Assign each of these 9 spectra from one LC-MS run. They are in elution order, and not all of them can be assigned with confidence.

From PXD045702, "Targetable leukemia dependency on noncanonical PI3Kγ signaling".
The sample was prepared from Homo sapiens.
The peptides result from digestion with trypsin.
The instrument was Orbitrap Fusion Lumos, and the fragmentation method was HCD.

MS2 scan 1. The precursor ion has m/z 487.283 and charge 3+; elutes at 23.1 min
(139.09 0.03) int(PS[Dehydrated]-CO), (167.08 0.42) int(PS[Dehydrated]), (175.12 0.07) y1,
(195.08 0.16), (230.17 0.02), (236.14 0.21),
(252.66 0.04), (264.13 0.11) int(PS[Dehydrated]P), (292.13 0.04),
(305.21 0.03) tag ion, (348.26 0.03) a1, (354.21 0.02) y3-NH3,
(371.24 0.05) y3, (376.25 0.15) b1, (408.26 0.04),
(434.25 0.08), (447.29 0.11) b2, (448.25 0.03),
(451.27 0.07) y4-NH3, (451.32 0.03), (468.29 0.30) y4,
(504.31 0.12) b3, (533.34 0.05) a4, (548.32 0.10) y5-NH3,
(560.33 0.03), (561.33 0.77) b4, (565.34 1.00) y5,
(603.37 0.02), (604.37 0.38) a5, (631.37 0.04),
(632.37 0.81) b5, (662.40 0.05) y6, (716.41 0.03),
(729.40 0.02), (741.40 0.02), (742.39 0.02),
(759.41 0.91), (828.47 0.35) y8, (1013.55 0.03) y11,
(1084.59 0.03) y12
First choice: [TMTpro]-AAGGAPS[Dehydrated]PPPPVR
Chance of being right: 90%
Also possible: nothing close
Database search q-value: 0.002 | Order not shown by the fragments: P6-S7, P11-V12

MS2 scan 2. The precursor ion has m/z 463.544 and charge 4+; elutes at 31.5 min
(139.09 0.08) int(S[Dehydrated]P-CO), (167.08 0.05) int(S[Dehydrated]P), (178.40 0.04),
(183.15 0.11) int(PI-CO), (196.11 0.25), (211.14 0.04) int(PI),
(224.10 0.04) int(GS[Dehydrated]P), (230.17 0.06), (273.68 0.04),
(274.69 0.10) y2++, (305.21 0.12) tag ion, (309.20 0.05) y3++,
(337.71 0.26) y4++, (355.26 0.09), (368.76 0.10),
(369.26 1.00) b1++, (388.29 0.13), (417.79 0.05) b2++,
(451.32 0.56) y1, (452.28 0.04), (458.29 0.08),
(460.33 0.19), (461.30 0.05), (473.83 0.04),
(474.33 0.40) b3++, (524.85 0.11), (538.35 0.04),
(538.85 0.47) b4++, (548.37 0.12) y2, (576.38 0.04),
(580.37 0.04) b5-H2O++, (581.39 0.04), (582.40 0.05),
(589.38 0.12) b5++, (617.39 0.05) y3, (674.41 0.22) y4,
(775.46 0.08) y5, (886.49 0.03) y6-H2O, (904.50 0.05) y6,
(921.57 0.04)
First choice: [TMTpro]-K[TMTpro]PIETGS[Dehydrated]PK[TMTpro]
Chance of being right: 90%
Also possible: nothing close
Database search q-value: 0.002 | Order not shown by the fragments: none

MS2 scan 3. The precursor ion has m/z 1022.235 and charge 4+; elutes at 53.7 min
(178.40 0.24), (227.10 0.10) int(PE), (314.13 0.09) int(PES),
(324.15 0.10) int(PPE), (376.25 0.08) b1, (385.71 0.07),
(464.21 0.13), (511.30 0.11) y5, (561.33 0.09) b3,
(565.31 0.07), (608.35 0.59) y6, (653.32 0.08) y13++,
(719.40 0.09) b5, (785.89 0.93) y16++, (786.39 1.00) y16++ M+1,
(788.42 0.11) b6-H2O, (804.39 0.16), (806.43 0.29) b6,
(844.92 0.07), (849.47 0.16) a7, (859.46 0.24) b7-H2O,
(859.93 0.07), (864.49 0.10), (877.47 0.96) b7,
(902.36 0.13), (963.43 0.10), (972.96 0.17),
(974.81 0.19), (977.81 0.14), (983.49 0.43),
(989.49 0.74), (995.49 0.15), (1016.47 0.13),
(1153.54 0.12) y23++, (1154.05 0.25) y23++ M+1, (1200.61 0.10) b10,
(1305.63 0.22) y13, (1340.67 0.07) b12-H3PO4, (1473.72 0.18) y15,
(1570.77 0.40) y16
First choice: [TMTpro]-AGQGTSAPPEAS[Phospho]PTAAPESSTSFPPAPTSGMSHPPPAAR at M+2
Chance of being right: 80%
Also possible: nothing close

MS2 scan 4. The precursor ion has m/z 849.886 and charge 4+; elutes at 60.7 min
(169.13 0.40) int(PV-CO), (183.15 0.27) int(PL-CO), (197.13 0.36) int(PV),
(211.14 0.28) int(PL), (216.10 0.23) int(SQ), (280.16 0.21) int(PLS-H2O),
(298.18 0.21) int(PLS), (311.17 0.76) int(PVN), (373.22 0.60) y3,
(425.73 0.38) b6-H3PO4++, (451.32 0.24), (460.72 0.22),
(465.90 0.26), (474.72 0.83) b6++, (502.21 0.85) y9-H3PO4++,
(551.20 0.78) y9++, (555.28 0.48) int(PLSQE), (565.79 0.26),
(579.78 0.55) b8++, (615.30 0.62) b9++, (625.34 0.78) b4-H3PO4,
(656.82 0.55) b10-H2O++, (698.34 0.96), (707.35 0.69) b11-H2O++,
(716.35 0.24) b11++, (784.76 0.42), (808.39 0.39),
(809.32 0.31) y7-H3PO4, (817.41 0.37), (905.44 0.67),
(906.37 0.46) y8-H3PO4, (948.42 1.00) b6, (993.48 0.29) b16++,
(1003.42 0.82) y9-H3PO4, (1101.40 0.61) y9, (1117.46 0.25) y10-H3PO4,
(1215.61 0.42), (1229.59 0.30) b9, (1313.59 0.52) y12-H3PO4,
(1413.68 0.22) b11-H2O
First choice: [TMTpro]-HGGS[Phospho]PQPLATTPLSQEPVNPPS[Phospho]EAS[Phospho]PTR
Chance of being right: 85%
Also possible: nothing close
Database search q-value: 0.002 | Order not shown by the fragments: H1-Q6, P7-L8, P12-E16, P17-N19, P20-S25, P26-R28

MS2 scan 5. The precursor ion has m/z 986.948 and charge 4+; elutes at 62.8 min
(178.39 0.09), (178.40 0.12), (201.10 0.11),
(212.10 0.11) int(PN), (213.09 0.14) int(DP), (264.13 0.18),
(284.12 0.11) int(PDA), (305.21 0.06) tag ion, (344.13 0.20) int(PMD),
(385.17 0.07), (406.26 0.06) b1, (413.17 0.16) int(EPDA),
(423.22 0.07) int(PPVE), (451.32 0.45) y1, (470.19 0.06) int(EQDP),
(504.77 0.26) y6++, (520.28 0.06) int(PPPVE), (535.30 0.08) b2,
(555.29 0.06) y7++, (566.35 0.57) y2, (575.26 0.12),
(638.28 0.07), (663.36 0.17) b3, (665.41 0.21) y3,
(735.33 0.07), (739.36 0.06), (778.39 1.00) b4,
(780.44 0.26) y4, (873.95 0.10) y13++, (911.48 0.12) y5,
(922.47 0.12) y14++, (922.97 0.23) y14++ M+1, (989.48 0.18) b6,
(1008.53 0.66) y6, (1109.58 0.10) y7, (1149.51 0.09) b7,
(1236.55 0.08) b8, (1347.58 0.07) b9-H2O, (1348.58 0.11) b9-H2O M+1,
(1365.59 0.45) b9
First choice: [TMTpro]-TEQDPNC[Carbamidomethyl]SEPDAEGVS[Phospho]PPPVESQTPMDVDK[TMTpro] at M+1
Chance of being right: 98%
Also possible: nothing close
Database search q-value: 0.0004 | Order not shown by the fragments: P5-N6, P10-S16, P18-Q23

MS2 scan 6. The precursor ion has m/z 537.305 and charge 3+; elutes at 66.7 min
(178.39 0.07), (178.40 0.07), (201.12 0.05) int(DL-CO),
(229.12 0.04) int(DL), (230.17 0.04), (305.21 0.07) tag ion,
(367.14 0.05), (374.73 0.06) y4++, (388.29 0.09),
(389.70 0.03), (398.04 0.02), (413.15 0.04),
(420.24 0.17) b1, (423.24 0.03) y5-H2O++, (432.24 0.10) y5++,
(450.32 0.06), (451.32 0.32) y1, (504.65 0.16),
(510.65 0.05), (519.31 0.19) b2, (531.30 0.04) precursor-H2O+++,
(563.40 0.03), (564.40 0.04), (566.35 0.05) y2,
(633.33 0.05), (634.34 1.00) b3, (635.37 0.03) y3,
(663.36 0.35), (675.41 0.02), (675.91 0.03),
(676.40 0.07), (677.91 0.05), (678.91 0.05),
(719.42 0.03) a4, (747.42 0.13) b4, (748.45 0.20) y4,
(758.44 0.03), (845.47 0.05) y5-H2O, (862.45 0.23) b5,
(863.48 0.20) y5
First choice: [TMTpro]-DVDLDLS[Dehydrated]DK[TMTpro]
Chance of being right: 90%
Also possible: nothing close
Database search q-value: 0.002 | Order not shown by the fragments: none

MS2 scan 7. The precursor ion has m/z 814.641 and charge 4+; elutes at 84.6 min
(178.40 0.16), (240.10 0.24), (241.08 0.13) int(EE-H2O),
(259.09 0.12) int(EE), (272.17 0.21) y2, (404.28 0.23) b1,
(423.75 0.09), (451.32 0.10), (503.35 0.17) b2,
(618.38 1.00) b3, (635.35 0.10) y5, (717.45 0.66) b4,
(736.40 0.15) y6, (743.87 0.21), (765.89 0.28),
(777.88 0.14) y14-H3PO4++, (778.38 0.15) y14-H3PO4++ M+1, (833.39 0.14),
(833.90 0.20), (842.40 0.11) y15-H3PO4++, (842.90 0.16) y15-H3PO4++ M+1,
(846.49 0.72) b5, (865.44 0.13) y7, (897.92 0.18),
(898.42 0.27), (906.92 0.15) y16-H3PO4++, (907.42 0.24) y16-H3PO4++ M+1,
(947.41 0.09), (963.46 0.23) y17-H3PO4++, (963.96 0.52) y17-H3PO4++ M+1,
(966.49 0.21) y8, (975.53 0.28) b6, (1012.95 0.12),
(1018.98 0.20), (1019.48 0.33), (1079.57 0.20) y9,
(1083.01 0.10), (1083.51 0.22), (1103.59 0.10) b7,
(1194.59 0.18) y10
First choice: [TMTpro]-VVDVEEQQLEES[Phospho]GPHDLTETSYLPR at M+1
Chance of being right: 98%
Also possible: nothing close
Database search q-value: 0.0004 | Order not shown by the fragments: Q8-H15, S21-L23, P24-R25

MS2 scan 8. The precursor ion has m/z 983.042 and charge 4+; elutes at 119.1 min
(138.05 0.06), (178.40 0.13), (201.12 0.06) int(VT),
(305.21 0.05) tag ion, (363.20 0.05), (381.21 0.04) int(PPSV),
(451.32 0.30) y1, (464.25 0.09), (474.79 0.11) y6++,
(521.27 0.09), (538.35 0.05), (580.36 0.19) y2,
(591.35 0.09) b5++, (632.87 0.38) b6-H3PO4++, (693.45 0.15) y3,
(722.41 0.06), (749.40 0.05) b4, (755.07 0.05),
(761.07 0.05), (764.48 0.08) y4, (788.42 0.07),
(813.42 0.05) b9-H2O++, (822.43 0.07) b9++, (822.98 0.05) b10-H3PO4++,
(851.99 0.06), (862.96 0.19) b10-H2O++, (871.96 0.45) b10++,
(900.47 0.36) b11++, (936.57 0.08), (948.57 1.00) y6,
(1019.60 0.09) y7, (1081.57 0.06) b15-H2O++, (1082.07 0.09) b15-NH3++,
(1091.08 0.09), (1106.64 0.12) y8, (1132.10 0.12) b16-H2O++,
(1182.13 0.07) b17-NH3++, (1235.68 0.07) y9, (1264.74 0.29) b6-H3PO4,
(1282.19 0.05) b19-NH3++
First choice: [TMTpro]-DSELK[TMTpro]T[Phospho]PPSVGPPSVTVVTLESAPSALEK[TMTpro] at M+1
Chance of being right: 98%
Also possible: nothing close
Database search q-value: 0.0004 | Order not shown by the fragments: D1-L4, T6-S9, P12-L20, P24-S25

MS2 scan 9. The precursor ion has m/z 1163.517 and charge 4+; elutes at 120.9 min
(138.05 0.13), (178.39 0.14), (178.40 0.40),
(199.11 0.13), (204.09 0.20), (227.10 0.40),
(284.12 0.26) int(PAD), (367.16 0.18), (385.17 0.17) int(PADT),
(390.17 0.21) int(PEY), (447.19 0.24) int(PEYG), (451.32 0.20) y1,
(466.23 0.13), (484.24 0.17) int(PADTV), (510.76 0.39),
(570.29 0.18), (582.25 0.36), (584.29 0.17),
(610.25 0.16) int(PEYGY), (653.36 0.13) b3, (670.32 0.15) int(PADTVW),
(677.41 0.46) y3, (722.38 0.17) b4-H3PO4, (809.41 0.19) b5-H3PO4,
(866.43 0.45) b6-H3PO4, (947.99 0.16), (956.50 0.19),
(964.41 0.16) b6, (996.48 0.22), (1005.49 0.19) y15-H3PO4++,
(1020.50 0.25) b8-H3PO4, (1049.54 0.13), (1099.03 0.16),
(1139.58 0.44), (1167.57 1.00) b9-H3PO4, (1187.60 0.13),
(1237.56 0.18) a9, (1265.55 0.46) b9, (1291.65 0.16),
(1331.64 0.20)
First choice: [TMTpro]-SNFS[Phospho]SGPGFPEYGYPADTVWPAMEQVS[Phospho]SRPTS[Phospho]PEK[TMTpro]
Chance of being right: 25%
Also possible: [TMTpro]-SNFS[Phospho]SGPGFPEYGYPADTVWPAMEQVSS[Phospho]RPTS[Phospho]PEK[TMTpro], probability 25%; [TMTpro]-SNFS[Phospho]SGPGFPEYGYPADTVWPAMEQVSSRPT[Phospho]S[Phospho]PEK[TMTpro], probability 10%; [TMTpro]-SNFSS[Phospho]GPGFPEYGYPADTVWPAMEQVS[Phospho]SRPTS[Phospho]PEK[TMTpro], probability 5%